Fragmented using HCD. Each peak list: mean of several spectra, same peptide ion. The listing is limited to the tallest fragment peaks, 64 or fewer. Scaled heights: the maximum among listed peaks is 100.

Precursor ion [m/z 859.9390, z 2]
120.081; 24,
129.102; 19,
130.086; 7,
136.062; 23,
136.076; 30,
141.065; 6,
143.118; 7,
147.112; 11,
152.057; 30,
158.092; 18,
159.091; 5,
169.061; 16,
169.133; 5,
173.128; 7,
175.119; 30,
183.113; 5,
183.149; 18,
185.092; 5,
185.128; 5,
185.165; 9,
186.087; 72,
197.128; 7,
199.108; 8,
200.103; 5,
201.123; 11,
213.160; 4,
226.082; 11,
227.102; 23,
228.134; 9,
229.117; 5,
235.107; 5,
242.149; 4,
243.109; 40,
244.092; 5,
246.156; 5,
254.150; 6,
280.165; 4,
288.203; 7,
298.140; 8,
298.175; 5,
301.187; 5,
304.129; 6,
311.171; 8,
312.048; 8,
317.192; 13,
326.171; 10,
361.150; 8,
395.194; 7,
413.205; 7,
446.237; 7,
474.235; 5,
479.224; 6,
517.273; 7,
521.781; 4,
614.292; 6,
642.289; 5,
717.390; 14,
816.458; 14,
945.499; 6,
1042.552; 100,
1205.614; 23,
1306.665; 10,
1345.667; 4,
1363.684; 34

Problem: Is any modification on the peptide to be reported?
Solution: No modifications to list.

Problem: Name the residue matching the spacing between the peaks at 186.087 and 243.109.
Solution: The interval measures 57.022 and matches glycine (G), residue mass 57.021.

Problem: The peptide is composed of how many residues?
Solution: 17 residues.

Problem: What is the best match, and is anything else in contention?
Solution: NAGLGTYPEVSIAEAAR, 99%

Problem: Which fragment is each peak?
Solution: 136.08 imm. Y, 158.09 a2, 169.06 b2-NH3, 173.13 int(SI-CO), 175.12 y1, 183.11 int(SI-H2O), 185.13 int(IA), 186.09 b2, 199.11 int(PE-CO), 201.12 int(SI), 226.08 b3-NH3, 227.10 int(PE), 228.13 int(GLG), 229.12 int(EV), 242.15 int(AGL), 243.11 b3, 246.16 y2, 317.19 y3, 326.17 int(PEV), 413.21 int(PEVS), 446.24 y4, 517.27 y5, 521.78 y10 2+, 717.39 y7, 816.46 y8, 945.50 y9, 1042.55 y10, 1205.61 y11, 1306.67 y12, 1345.67 y13-H2O, 1363.68 y13

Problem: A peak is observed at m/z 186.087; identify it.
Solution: m/z 186.087 represents b2, namely the first 2 residues (NA), charge 1+.

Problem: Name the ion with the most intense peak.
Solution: m/z 1042.552, ion y10, the last 10 residues (PEVSIAEAAR), charge 1+.

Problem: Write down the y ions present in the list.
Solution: y1, y2, y3, y4, y5, y7, y8, y9, y10, y11, y12 and y13.

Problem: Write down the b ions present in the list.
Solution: b2 and b3.